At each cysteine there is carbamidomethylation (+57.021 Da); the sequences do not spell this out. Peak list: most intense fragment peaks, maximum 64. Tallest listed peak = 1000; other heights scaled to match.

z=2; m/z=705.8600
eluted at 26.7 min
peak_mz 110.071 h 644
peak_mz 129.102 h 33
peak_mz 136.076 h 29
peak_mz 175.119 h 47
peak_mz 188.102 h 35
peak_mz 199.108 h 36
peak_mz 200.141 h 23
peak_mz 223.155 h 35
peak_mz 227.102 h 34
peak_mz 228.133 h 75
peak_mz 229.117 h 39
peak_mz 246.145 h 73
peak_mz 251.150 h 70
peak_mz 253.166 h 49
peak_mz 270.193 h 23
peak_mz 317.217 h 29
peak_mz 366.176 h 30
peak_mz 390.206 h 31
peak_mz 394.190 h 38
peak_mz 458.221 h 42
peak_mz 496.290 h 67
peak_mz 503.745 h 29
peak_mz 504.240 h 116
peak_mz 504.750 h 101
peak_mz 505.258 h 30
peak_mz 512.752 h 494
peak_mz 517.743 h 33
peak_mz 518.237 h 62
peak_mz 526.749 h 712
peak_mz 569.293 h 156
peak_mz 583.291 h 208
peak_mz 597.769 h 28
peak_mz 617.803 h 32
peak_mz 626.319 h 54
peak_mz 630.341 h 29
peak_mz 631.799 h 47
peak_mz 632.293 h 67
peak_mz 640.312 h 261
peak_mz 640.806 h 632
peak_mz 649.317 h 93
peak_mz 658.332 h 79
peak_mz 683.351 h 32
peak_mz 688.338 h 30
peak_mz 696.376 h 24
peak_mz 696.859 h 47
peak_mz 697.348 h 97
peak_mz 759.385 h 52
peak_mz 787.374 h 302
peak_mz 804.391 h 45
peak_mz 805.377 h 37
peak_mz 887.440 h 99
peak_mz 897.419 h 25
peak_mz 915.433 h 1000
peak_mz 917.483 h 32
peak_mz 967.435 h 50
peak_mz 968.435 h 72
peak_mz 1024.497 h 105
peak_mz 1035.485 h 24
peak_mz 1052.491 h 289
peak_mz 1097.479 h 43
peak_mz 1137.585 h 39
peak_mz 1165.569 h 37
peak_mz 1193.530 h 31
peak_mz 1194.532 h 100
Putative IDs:
1. LREQMEQHLNL (prob. 99%)
PTMs: none
Formula: C59H99N19O19S
Theoretical neutral mass: 1409.7085 Da
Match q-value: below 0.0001
Protein match: Medium-chain acyl-CoA ligase ACSF2, mitochondrial (ACSF2, Q17QJ1)
Taxon: Bos taurus
Stretches of unproven order: E3-M5
Ion assignments: 246.145 (y2 +NL), 496.290 (y4 +HL), 649.317 (y10 2+), 270.193 (b2 +LR), 658.332 (b5 +EQM), 787.374 (b6 +E), 394.190 (b6 2+), 915.433 (b7 +Q), 458.221 (b7 2+), 1052.491 (b8 +H), 526.749 (b8 2+), 1165.569 (b9 +L), 583.291 (b9 2+), 640.312 (b10 2+ +N), 228.133 (y2-H2O), 229.117 (y2-NH3), 640.806 (y10-NH3 2+), 253.166 (b2-NH3), 897.419 (b7-H2O), 517.743 (b8-H2O 2+), 518.237 (b8-NH3 2+), 631.799 (b10-NH3 2+), 630.341 (a5), 759.385 (a6), 887.440 (a7), 1024.497 (a8), 1137.585 (a9), 696.859 (precursor-H2O 2+), 697.348 (precursor-NH3 2+), 223.155 (int HL-CO), 251.150 (int HL), 110.071 (H immonium)

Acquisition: Sample from Bos taurus. Experimental condition: strain: Holstein; material: rumen epithelium. The digestion used trypsin. These are HCD spectra acquired on Q Exactive HF.